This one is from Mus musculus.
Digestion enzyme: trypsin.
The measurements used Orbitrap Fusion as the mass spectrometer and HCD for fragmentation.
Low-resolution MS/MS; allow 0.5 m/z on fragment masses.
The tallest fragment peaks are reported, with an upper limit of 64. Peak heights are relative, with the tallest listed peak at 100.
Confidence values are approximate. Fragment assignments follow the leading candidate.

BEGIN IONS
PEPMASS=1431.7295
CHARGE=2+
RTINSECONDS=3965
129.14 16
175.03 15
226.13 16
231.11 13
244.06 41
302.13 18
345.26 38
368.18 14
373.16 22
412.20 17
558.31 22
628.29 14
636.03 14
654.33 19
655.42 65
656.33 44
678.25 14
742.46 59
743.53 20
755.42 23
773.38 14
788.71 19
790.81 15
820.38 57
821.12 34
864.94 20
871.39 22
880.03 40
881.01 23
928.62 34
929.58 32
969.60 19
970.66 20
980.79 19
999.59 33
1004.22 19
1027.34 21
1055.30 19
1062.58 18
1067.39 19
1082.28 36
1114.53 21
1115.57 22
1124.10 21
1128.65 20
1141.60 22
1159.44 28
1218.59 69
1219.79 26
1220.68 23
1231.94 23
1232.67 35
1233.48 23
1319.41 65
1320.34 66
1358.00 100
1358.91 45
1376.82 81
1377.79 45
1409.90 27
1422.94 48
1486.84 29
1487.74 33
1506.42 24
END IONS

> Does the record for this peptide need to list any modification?
No, none.

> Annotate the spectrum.
ion	m/z
y_1-H2O	129.14
y_2-H2O	226.13
b_2	231.11
y_2	244.06
b_3	302.13
y_3	345.26
a_4	373.16
y_6	558.31
y_7	655.42
y_8	742.46
y_8 isotope	743.53
b_8-H2O	773.38
y_9	871.39
y_10	928.62
y_19-H2O^2	970.66
y_12	1114.53
y_22-H2O^2	1128.65
y_24^2	1231.94
b_13	1376.82
b_13 isotope	1377.79
parent-H2O^2	1422.94
y_15	1486.84
y_15 isotope	1487.74

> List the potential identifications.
{"TEAVSTTTNPFKVPQFSVGESPGGVTPK": 0.99}

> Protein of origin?
G2 and S phase-expressed protein 1 (Gtse1, Q8R080), residues 440 to 467.